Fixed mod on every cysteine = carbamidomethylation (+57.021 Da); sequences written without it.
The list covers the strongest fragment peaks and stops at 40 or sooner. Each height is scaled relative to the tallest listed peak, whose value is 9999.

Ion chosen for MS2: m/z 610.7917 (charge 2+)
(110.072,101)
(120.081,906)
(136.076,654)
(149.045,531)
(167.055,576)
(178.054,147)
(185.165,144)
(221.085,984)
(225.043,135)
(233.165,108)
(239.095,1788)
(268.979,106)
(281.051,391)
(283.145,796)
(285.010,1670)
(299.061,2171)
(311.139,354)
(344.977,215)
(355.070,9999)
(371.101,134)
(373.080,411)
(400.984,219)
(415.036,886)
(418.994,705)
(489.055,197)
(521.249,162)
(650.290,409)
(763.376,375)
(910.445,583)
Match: FYFIEMNTR - 0.90; alternatively FYFLEMNTR - 0.05
The I/L forms fit the peaks equally well.
PTMs: none
Theoretical neutral mass: 1219.5696 Da
Error: -0.6 ppm
Share of listed intensity explained: 16%
Bonds covered: 4 of 8
Observed mass: 1219.569 Da
Order taken from the database: F1-Y2, M6-R9
Fragment assignments (first sequence): {"F immonium": 120.081, "a2": 283.145, "Y immonium": 136.076, "y7": 910.445, "y5": 650.290, "y6": 763.376, "b2": 311.139, "y4": 521.249}

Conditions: Cleavage enzyme: trypsin. Tandem mass spectra were obtained on Orbitrap Fusion. Fragment m/z values are singly charged equivalents where a charge could be assigned, and as recorded otherwise.